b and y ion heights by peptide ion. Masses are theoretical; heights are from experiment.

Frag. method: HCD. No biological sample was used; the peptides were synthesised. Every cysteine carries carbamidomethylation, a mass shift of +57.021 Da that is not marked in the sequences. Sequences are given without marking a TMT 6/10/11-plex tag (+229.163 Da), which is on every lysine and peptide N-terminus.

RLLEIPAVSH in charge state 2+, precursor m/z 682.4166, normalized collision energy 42
156.077, 100% y(1)
243.109, 54% y(2)
741.482, 35% b(4)
476.313, 24% b(6)^2
511.832, 17% b(7)^2
1022.656, 12% b(7)
386.271, 10% b(1)
854.566, 10% b(5)
427.787, 8% b(5)^2
342.177, 5% y(3)
612.439, 5% b(3)
510.267, 4% y(5)
561.366, 3% b(8)^2
951.619, 3% b(6)
1121.724, 3% b(8)
499.355, 2% b(2)

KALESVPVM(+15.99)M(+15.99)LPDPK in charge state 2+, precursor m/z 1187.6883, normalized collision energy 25
473.328, 100% y(2)
1086.692, 20% b(6)
1902.048, 12% b(13)
685.408, 11% y(4)
1288.684, 10% y(9)
951.528, 6% b(13)^2
900.592, 5% b(4)
587.428, 3% b(1)
987.624, 3% b(5)
1689.968, 3% b(11)
376.276, 2% y(1)
658.465, 2% b(2)
798.492, 2% y(5)
1282.813, 2% b(8)
771.549, 1% b(3)
845.488, 1% b(11)^2
945.528, 1% y(6)
1474.785, 1% y(11)

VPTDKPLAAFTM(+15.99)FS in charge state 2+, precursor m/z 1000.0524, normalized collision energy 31
329.239, 100% b(1)
642.366, 40% b(4)
800.479, 32% b(11)^2
676.421, 26% b(9)^2
749.955, 26% b(10)^2
640.903, 20% b(8)^2
873.997, 16% b(12)^2
605.384, 13% b(7)^2
947.531, 8% b(13)^2
999.624, 8% b(5)
1357.739, 5% y(10)
400.154, 4% y(3)
501.201, 4% y(4)
835.937, 4% y(13)^2
1209.761, 4% b(7)
253.118, 3% y(2)
1280.798, 3% b(8)
1351.835, 3% b(9)
1498.903, 3% b(10)
1670.866, 2% y(13)
648.270, 1% y(5)